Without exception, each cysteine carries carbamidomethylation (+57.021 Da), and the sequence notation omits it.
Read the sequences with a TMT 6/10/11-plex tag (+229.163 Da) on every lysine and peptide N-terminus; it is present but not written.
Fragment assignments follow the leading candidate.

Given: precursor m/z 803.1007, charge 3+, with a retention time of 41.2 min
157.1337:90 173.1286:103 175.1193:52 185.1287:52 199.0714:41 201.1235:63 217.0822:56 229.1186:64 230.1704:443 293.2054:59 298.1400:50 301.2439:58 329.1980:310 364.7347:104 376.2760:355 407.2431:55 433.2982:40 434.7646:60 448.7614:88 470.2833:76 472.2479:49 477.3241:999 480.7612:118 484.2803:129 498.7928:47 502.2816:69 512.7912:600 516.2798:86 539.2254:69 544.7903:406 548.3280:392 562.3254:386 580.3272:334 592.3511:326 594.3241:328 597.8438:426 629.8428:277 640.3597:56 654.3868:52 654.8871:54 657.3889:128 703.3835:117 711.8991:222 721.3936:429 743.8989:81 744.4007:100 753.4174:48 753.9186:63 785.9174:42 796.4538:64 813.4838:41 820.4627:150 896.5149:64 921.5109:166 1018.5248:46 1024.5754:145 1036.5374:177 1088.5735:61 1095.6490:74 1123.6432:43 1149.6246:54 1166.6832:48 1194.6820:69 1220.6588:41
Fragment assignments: y1 +K 376.2760 | y2 +T 477.3241 | y3 +D 592.3511 | y4 +E 721.3936 | y5 +V 820.4627 | y6 +T 921.5109 | y7 +D 1036.5374 | y8 +I 1149.6246 | y9 +A 1220.6588 | b4 657.3889 | b4++ 329.1980 | b6 +VG 813.4838 | b6++ 407.2431 | b7++ +M[+15.9949] 480.7612 | b8++ +A 516.2798 | b9 +G 1088.5735 | b9++ 544.7903 | b10++ +V 594.3241 | b11++ +A 629.8428 | b13++ +ID 743.8989 | y4-H2O 703.3835 | y7-H2O 1018.5248 | b4-NH3 640.3597 | b6-NH3 796.4538 | b7-CH4SO 896.5149 | b7-NH3++ 472.2479 | b9-CH4SO 1024.5754 | b10-CH4SO 1123.6432 | b11-CH4SO 1194.6820 | a1 301.2439 | int(AI-CO) 157.1337 | int(TV-CO) 173.1286 | int(AI) 185.1287 | int(DT-H2O) 199.0714 | int(TV) 201.1235 | int(DT) 217.0822 | int(ID) 229.1186 | whole tag 230.1704 | b13++ isotope 744.4007
Rank 1: VRGDVGM[+15.9949]AGVAIDTVEDTK
Chance of being right: 99%
Mods: oxidation on M7 | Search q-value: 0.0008 | Protein: Methylmalonyl-CoA mutase, mitochondrial (Mmut, P16332) | Taxon: Mus musculus | Stretches of unproven order: V1-D4, V5-G6

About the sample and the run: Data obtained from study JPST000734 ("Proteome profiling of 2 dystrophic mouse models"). Source organism: Mus musculus. Enzymatic digestion was performed using trypsin. Instrument: Q Exactive; fragmentation: HCD.